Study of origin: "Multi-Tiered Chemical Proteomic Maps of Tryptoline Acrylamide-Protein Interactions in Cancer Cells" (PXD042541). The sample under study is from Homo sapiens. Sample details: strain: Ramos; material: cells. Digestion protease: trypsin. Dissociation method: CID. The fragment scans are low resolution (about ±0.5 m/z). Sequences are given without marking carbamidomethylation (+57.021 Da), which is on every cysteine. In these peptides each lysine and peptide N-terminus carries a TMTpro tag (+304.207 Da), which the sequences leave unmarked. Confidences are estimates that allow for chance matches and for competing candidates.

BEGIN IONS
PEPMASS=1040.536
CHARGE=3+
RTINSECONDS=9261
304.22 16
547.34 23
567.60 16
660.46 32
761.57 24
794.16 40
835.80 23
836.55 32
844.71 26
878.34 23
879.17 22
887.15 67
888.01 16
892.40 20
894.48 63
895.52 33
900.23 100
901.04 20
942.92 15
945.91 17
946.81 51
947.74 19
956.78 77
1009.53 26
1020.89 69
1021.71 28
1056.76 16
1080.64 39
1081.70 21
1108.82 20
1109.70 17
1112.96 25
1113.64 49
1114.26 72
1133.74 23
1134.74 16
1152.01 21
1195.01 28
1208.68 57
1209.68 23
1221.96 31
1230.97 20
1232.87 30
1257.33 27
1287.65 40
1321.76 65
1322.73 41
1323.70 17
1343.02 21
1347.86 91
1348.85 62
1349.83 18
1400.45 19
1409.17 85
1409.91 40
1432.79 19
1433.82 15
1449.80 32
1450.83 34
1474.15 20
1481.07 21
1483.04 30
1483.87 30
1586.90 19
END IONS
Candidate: ELLTMQLVDWHQLQADSFIQDER
Confidence: 99%
Other possibilities: -
Modified residues: only the fixed ones
Chemical formula: C132[13C]7H216N34[15N]2O43S
Monoisotopic mass: 3118.5718 Da
Explained intensity: 62%
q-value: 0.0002
Source protein: Nuclear pore complex protein Nup98-Nup96 (NUP98, P52948)
Location: 1373-1395
Protein's organism: Homo sapiens
Measured neutral mass: 3118.586 Da
Peak annotations: y(2) at 304.22, y(4) at 547.34, b(7)++ at 567.60, y(5) at 660.46, b(4) at 761.57, y(13)++ at 794.16, y(14)++ at 887.15, y(7) at 894.48, y(7) isotope at 895.52, b(12)++ at 900.23, b(13)++ at 956.78, y(8) at 1009.53, b(14)++ at 1020.89, y(9) at 1080.64, y(9) isotope at 1081.70, b(16)++ at 1113.64, b(7) at 1133.74, b(7) isotope at 1134.74, y(10) at 1208.68, y(10) isotope at 1209.68, b(18)++ or y(20)++ at 1230.97, b(8) at 1232.87, y(11) at 1321.76, y(11) isotope at 1322.73, b(9) at 1347.86, b(9) isotope at 1348.85, b(21)++ at 1409.17, y(12)-NH3 at 1432.79, y(12)-NH3 isotope at 1433.82, y(12) at 1449.80, y(12) isotope at 1450.83, y(13) at 1586.90